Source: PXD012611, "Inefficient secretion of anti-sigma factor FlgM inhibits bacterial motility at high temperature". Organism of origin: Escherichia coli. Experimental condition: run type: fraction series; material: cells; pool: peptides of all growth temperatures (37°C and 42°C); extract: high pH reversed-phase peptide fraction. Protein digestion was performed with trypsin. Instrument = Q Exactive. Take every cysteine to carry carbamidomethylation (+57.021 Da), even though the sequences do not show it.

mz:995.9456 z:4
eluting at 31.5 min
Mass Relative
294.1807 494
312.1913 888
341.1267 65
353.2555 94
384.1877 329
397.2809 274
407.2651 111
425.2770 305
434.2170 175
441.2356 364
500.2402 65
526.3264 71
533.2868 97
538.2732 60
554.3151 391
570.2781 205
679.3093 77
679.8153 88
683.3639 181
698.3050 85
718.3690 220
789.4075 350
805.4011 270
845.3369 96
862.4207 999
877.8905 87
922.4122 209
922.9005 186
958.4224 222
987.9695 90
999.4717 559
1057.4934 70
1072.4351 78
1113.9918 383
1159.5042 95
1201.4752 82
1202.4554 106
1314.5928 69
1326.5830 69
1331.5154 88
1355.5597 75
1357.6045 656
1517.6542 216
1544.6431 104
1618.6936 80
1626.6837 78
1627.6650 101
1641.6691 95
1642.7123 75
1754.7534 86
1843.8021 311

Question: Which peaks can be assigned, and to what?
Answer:
434.2170	y3
533.2868	y4
718.3690	y6
805.4011	y7
862.4207	y8
999.4717	y9
500.2402	y9^2
1159.5042	y10
1357.6045	y12
679.3093	y12^2
1517.6542	y13
1618.6936	y14
1843.8021	y16
922.4122	y16^2
1113.9918	y20^2
312.1913	b3
425.2770	b4
554.3151	b5
683.3639	b6
958.4224	b8
1057.4934	b9
1626.6837	b15
1754.7534	b16
877.8905	b16^2
294.1807	b3-H2O
407.2651	b4-H2O
397.2809	a4
526.3264	a5
384.1877	int(PGTQ)
441.2356	int(PTLE)
570.2781	int(PTLEE)
679.8153	y12^2 M+1

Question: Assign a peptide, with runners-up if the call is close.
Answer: IPTLEECDVCHGSGAKPGTQPQTCPTCHGSGQVQMR (98%)

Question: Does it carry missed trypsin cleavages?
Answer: No, none.